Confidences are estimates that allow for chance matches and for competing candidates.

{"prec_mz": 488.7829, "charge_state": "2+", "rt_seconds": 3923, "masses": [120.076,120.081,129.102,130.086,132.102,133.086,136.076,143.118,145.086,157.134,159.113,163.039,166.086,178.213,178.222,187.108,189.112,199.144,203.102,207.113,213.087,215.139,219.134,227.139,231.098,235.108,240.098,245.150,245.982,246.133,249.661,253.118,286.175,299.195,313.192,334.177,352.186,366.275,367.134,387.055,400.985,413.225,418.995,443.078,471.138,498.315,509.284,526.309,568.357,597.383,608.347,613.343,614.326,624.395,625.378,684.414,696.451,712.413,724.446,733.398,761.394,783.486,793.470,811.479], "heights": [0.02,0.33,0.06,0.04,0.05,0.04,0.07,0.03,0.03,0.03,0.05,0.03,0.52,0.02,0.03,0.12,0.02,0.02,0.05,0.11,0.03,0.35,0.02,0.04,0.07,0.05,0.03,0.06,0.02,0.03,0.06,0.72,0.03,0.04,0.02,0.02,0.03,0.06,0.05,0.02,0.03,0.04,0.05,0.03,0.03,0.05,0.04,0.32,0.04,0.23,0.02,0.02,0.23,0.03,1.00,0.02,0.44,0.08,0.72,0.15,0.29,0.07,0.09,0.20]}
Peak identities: 120.081 [immonium F]; 159.113 [VS-CO internal]; 166.086 [y1]; 187.108 [VS internal]; 199.144 [VV internal]; 235.108 [y2-H2O]; 253.118 [y2]; 286.175 [VVS internal]; 313.192 [b6(2+)]; 334.177 [y3-H2O]; 352.186 [y3]; 413.225 [b4]; 498.315 [a5]; 509.284 [b5-NH3]; 526.309 [b5]; 597.383 [a6]; 608.347 [b6-NH3]; 625.378 [b6]; 696.451 [a7]; 724.446 [b7]; 783.486 [a8]; 793.470 [b8-H2O]; 811.479 [b8]
Candidates: {"ARNALVVSF": 0.99}
Modified residues: none | Calculated mass: 975.5502 Da | Backbone bonds with an ion: 5 of 8 | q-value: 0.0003 | Species: Homo sapiens | Order not fixed by the main ion series: A1-A4

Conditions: Taxonomy: Homo sapiens. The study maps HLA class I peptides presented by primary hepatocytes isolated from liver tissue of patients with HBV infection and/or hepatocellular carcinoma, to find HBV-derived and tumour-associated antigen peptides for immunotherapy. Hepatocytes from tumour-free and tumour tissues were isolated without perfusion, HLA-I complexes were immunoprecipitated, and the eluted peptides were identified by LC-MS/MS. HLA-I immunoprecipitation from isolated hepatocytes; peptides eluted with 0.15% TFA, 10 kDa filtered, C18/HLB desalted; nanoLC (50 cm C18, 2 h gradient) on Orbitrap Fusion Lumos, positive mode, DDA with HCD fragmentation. Experimental condition: extract: HLA-I bound peptides (immunoprecipitation). The analysis was done without digesting the sample with a protease. Which instrument and fragmentation? Orbitrap Fusion Lumos and HCD.